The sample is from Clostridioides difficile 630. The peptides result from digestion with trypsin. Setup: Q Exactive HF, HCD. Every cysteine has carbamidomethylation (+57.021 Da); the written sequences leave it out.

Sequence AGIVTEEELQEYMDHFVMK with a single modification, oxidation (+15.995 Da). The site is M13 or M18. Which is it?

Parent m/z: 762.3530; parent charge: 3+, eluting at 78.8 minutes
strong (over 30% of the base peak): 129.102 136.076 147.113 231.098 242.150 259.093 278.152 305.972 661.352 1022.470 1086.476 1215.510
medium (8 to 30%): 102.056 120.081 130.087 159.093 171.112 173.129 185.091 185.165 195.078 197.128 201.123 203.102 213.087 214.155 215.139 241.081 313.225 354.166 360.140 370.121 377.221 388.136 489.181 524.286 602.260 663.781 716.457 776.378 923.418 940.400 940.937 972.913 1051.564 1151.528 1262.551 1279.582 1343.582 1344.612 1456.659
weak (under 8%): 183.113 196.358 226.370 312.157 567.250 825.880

Ion(s) y2 at 278.152, y4 at 524.286 and y5 at 661.352: match for M13, no match for M18. The modification is located at M13, i.e. AGIVTEEELQEYM(ox)DHFVMK.

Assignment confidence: 99%
Annotation: 242.150 (b3); 136.076 (Y immonium); 147.113 (y1); 1215.510 (y9); 1086.476 (y8); 1022.470 (y16 2+); 278.152 (y2); 231.098 (internal-TE); 259.093 (internal-EE); 129.102 (y1-H2O); 661.352 (y5); 524.286 (y4); 130.087 (y1-NH3); 241.081 (internal-EE-H2O); 213.087 (internal-TE-H2O); 201.123 (internal-VT); 923.418 (y7); 489.181 (internal-TEEE); 102.056 (E immonium); 776.378 (y6); 1456.659 (y11); 1279.582 (y10-CH4SO); 377.221 (y3); 203.102 (internal-TE-CO); 1343.582 (y10); 972.913 (y15 2+); 120.081 (F immonium); 360.140 (internal-TEE); 388.136 (internal-EEE); 173.129 (internal-VT-CO); 1344.612 (b12-H2O); 171.112 (internal-GI); 663.781 (y10-NH3 2+); 214.155 (a3); 183.113 (internal-VT-H2O)